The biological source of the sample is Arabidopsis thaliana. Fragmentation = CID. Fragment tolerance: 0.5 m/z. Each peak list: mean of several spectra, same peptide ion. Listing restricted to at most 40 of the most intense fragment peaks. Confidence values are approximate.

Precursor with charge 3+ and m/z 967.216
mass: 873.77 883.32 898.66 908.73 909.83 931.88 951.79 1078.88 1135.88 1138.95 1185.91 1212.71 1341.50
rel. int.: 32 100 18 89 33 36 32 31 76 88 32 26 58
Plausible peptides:
1. (+304.21)-RDDSEYLLLNQLGGILGLSSK(+304.21) [60%]
2. other [40%]
Fragment annotation:
* 883.32 = b12++
* 908.73 = y6+
* 909.83 = y6+ isotope
* 1078.88 = y8+
* 1135.88 = y9+